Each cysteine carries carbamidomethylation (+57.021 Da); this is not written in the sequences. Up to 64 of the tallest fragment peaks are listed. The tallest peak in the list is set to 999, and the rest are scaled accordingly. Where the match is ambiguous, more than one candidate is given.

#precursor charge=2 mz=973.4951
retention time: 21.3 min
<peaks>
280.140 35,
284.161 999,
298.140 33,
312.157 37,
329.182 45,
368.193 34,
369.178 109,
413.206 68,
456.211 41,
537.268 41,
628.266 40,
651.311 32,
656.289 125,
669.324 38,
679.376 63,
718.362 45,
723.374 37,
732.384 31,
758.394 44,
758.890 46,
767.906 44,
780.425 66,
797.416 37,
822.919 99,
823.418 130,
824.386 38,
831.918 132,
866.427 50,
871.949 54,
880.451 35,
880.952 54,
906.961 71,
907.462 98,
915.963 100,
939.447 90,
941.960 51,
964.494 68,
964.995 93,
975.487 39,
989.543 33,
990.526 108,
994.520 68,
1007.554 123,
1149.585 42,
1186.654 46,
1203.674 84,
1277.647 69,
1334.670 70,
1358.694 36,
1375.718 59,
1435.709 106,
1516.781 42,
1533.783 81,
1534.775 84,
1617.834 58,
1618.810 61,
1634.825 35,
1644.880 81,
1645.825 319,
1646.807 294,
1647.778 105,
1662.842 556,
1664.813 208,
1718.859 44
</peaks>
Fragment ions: [(284.161, "y3"), (413.206, "y4"), (939.447, "y10"), (1149.585, "y12"), (732.384, "y15^2+"), (1617.834, "y17"), (1718.859, "y18"), (329.182, "b3"), (669.324, "b7"), (797.416, "b8"), (1007.554, "b10"), (1203.674, "b12"), (1375.718, "b14"), (1533.783, "b16"), (1662.842, "b17"), (831.918, "b17^2+"), (880.451, "b18^2+"), (915.963, "b19^2+"), (824.386, "y9-H2O"), (312.157, "b3-NH3"), (368.193, "b4-H2O"), (369.178, "b4-NH3"), (537.268, "b6-NH3"), (651.311, "b7-H2O"), (989.543, "b10-H2O"), (990.526, "b10-NH3"), (1186.654, "b12-NH3"), (1358.694, "b14-NH3"), (723.374, "b15-NH3^2+"), (1516.781, "b16-NH3"), (758.394, "b16-H2O^2+"), (758.890, "b16-NH3^2+"), (1645.825, "b17-NH3"), (822.919, "b17-H2O^2+"), (823.418, "b17-NH3^2+"), (871.949, "b18-NH3^2+"), (906.961, "b19-H2O^2+"), (907.462, "b19-NH3^2+"), (964.494, "parent-H2O^2+"), (964.995, "parent-NH3^2+"), (298.140, "int. AEP"), (456.211, "int. PVGDS"), (880.952, "b18^2+ isotope"), (1534.775, "b16 isotope")]
Rank 1: QVTGPADKPLPVGDSAEPAP (confidence 0.99)
Molecular formula: C85H136N22O30
Calculated mass: 1944.9793 Da
Precursor error: -1.9 ppm
Matched intensity: 73%
Cleavages seen: 12 of 19
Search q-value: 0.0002
Termini: one end was not made by the enzyme
Order taken from the database: Q1-V2, G4-P5, A6-D7, P9-L10, P11-V12, G13-D14, S15-A16

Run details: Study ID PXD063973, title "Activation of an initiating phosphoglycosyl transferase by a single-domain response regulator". Sample: Myxococcus xanthus DK 1622. Sample details: strain: DK1622 background; material: cells. The proteins underwent trypsin digestion. Precursors were fragmented using HCD; instrument: Orbitrap Exploris 480.